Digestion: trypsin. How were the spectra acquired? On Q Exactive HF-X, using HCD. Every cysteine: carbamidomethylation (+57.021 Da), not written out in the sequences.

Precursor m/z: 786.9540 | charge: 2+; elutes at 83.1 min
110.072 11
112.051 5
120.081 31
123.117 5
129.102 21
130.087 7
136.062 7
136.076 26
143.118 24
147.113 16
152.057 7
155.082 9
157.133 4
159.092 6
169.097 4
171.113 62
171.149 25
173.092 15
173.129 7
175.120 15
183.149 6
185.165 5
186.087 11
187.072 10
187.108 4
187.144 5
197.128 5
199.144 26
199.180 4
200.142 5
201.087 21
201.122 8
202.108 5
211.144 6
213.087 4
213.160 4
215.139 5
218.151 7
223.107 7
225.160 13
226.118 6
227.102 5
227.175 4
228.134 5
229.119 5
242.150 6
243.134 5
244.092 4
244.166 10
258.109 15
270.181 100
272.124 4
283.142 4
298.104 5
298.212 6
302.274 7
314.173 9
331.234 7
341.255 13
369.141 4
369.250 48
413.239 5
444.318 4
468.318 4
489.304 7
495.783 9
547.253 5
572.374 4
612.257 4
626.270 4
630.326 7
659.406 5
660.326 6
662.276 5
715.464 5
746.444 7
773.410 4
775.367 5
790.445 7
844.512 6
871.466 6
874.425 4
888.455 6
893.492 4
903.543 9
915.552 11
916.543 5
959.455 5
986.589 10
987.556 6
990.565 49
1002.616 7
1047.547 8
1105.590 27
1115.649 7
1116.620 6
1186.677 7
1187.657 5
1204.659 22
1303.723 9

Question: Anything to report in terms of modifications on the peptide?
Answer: No, there is none to report.

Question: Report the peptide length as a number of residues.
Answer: The peptide is 16 residues long.

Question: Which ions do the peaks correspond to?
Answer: y1 +K at 147.11 | y2 +A at 218.15 | y3 +L at 331.23 | y4 +L at 444.32 | y6 +GA at 572.37 | y7 +S at 659.41 | y8 +S at 746.44 | y10 +PF at 990.57 | y10 2+ at 495.78 | y11 +D at 1105.59 | y12 +V at 1204.66 | y13 +V at 1303.72 | b2 +AV at 171.11 | b3 +V at 270.18 | b4 +V at 369.25 | b5 +V at 468.32 | y1-H2O at 129.10 | y1-NH3 at 130.09 | y2-NH3 at 201.12 | a2 at 143.12 | a4 at 341.26 | int. VV-CO at 171.15 | int. VV at 199.14 | int. LL-CO at 199.18 | int. DP at 213.09 | int. LL at 227.18 | int. GAL at 242.15 | int. VVV at 298.21 | int. VVD at 314.17 | int. VVVD at 413.24 | int. PFSSGA at 547.25 | imm F at 120.08

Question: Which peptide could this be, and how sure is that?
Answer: AVVVVDPFSSGALLAK
Confidence: firm, 99%
Other possibilities: none in contention
Probable co-eluting peptide: AEGEAEAAELISAALK, 2+, precursor 786.91. Ions: b2 at 201.09 | b3 at 258.11 | y5 at 489.30 | y8 at 844.51 | y9 at 915.55 | y10 at 986.59